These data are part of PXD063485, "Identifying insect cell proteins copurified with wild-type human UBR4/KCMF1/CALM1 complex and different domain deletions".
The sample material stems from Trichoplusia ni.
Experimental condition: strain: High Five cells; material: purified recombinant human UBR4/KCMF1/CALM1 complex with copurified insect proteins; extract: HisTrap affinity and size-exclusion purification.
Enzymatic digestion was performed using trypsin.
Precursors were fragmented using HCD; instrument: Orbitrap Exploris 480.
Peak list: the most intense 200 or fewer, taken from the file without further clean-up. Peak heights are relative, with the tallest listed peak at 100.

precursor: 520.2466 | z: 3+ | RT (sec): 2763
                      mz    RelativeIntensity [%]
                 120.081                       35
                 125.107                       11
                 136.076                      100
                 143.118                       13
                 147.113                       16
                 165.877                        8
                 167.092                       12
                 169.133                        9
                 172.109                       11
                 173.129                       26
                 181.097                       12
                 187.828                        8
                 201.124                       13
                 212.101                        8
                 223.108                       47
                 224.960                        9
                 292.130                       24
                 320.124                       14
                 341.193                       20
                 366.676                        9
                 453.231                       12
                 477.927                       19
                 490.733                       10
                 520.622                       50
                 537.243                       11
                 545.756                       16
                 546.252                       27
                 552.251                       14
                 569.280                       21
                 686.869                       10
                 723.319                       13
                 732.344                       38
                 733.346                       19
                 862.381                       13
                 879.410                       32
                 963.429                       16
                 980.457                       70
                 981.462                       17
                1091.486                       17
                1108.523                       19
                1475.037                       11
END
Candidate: LSSYQTFYNNH[Carbamidomethyl]K (strong)
Modified residues: carbamidomethylation on H11 | Monoisotopic mass: 1557.7212 Da | Matched intensity: 68% | Cleavages seen: 9 of 11 | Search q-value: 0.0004 | Source protein: Eukaryotic translation initiation factor 3 subunit M (LOC113508254, A0A7E5X1G5) | Taxon: Trichoplusia ni | Neutral mass: 1557.718 Da | Order not fixed by the main ion series: S3-Y4
Fragment assignments: [(147.113, "y1"), (341.193, "y2"), (569.280, "y4"), (732.344, "y5"), (366.676, "y5++"), (879.410, "y6"), (980.457, "y7"), (490.733, "y7++"), (1108.523, "y8"), (723.319, "y11++"), (201.124, "b2"), (552.251, "y4-NH3"), (862.381, "y6-NH3"), (963.429, "y7-NH3"), (1091.486, "y8-NH3"), (545.756, "y8-H2O++"), (546.252, "y8-NH3++"), (173.129, "a2"), (292.130, "internal YQ"), (120.081, "immonium F"), (136.076, "immonium Y"), (733.346, "y5 isotope"), (981.462, "y7 isotope")]